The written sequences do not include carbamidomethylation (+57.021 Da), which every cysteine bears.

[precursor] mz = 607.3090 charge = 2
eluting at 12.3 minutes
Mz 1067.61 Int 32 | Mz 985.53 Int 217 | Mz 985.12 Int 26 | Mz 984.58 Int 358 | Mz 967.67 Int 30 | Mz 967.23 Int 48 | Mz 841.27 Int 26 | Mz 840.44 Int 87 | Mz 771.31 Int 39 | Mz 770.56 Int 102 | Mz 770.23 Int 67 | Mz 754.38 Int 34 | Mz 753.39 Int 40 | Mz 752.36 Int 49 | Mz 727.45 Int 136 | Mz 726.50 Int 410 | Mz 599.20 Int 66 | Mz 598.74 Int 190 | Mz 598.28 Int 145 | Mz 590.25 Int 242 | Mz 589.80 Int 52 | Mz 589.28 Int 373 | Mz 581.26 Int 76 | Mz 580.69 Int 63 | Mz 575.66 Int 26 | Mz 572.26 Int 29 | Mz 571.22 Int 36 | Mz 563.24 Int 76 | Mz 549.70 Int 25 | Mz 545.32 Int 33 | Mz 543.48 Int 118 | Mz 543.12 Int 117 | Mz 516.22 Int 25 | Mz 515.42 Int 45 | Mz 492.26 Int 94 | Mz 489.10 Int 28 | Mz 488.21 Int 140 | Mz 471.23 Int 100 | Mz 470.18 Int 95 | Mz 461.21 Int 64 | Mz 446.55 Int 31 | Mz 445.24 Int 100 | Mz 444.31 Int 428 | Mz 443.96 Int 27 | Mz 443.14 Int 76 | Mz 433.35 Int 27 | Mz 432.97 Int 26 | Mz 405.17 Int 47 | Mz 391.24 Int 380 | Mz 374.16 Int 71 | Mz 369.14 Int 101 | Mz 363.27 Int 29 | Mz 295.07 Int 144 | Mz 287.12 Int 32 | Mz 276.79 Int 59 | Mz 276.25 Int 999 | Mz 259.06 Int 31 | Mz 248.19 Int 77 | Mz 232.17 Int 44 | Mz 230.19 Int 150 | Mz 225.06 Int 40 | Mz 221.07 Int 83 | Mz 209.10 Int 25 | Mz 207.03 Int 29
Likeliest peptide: TQGSNPNAPVTK, 0.99
Modifications: none; Calculated mass: 1212.6099 Da; Precursor mass error: -5.3 ppm; Intensity explained: 36%; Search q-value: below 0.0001; Residues the ladder does not order: T1-Q2, P6-N7, P9-V10
Interpreted peaks: 444.31 (y4) | 726.50 (y7) | 984.58 (y10) | 230.19 (b2) | 598.28 (p-H2O++) | 488.21 (b5) | 727.45 (y7 isotope) | 471.23 (b5-NH3) | 445.24 (y4 isotope) | 470.18 (b5-H2O) | 840.44 (y8) | 248.19 (y2) | 374.16 (b4) | 752.36 (b8-H2O) | 515.42 (y5) | 1067.61 (b11) | 287.12 (b3) | 489.10 (b5 isotope) | 841.27 (y8 isotope)

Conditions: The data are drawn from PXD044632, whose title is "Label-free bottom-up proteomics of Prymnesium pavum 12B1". organism=Prymnesium parvum. The sample: strain: 12B1; material: lyophilized cell pellet; extract: tryptic peptides (urea/SDS lysate). Enzyme used for proteolysis: trypsin. These are CID spectra acquired on Orbitrap Fusion. Fragments were measured at unit resolution, so match them within 0.5 m/z.